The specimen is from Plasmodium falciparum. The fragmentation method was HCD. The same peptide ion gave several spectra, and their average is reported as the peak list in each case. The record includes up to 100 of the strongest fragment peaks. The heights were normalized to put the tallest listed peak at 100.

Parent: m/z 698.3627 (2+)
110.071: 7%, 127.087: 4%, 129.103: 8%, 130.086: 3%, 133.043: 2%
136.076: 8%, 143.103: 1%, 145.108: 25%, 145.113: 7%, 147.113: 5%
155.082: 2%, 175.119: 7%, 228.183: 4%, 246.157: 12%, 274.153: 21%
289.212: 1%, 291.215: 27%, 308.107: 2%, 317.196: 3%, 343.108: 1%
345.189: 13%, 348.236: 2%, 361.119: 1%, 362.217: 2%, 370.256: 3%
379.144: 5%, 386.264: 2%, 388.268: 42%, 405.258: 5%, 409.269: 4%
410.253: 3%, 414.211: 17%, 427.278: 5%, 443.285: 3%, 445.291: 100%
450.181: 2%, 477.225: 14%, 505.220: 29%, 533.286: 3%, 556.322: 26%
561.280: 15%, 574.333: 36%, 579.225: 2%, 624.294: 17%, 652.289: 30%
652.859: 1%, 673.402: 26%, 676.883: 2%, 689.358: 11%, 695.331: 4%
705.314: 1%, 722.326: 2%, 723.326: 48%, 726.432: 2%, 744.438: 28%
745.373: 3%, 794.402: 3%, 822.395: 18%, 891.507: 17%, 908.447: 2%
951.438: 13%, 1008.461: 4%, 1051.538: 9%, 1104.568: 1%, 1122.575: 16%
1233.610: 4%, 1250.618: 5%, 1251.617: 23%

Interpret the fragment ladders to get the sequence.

Neutral mass 1394.711 Da (precursor m/z 698.3627, 2+).

y ions: C-terminus first, starting mass water plus a proton (19.018):
y1 291.215: +272.197 = K(+144.10)
y2 388.268: +97.053 = P
y3 445.291: +57.023 = G
y4 574.333: +129.042 = E
y5 673.402: +99.069 = V
y6 744.438: +71.036 = A
y7 891.507: +147.069 = F
y 1051.538: +160.031 = a gap that could be C + G
y 1122.575: +71.037 = A
Interval from the last y ion to the full peptide (MH+): 273.14 = E with the terminal +144.10

b series, read from the N-terminus, beginning at a proton (1.007):
b1 274.153: +273.146 = E with the terminal +144.10
b2 345.189: +71.036 = A
b 505.220: +160.031 = a gap that could be C + G
b 652.289: +147.069 = F
b 723.326: +71.037 = A
b 822.395: +99.069 = V
b 951.438: +129.043 = E
b 1008.461: +57.023 = G
The gap from the last b ion to the whole peptide (MH+, less water) is 369.25, which corresponds to a gap that could be K(+144.10) + P

From these steps alone: (+144.10)-EA[gap 160.031]FAVEGPK(+144.10).

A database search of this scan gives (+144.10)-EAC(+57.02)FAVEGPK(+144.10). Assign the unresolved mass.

C(+57.02) weighs 160.031, for the gap of 160.031.
Calculated mass 1394.711 Da; observed 1394.711 Da.

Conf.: 99%
Peak labels:
445.291,y(3)
723.326,b(5)
388.268,y(2)
574.333,y(4)
652.289,b(4)
505.220,b(3)
744.438,y(6)
291.215,y(1)
673.402,y(5)
556.322,y(4)-H2O
145.108,tag ion
274.153,b(1)
822.395,b(6)
624.294,a(4)
891.507,y(7)
1122.575,y(9)
477.225,a(3)
345.189,b(2)
951.438,b(7)
246.157,a(1)
689.358,precursor-H2O++
1051.538,y(8)
379.144,internal AC(+57.02)F
427.278,y(3)-H2O
695.331,a(5)
127.087,internal GP-CO
1008.461,b(8)
794.402,a(6)
370.256,y(2)-H2O
317.196,a(2)
450.181,internal AC(+57.02)FA
133.043,C(cam) immonium
308.107,internal C(+57.02)F
155.082,internal GP
726.432,y(6)-H2O
1104.568,y(9)-H2O
705.314,b(5)-H2O